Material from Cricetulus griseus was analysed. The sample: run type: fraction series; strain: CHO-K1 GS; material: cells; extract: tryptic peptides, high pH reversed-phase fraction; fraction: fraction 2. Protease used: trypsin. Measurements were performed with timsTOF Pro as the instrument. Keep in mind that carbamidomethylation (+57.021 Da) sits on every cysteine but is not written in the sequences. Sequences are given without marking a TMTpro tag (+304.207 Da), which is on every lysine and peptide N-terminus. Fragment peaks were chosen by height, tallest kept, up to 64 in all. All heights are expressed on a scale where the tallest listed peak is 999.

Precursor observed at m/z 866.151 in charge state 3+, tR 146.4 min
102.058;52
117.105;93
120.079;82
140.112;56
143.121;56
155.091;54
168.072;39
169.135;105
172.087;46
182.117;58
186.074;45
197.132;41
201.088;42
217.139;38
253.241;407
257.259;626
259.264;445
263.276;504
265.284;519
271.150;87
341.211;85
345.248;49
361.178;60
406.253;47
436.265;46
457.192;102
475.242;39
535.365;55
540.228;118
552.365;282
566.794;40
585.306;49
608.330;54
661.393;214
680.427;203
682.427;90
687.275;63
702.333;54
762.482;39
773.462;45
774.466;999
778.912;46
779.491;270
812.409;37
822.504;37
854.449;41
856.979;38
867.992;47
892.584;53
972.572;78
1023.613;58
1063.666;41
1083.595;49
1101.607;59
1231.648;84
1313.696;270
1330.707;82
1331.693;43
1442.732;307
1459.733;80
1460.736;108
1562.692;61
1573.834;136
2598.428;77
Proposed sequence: INELPTEETEIMIVQTK - near certain
Residues whose order the peaks leave open: I1-E3, P5-T6, E8-T9, T16-K17
Identified fragments: b4 at 774.47, b10-H2O at 1442.73, y2 at 552.37, y4 at 779.49, b9-H2O at 1313.70, b3 at 661.39, y3 at 680.43, b11 at 1573.83, b10 at 1460.74, internal PTEE at 457.19, b6 at 972.57, b7 at 1101.61, y6 at 1023.61, y5 at 892.58, b7-H2O at 1083.60, b9 at 1331.69, y12-H2O^2 at 854.45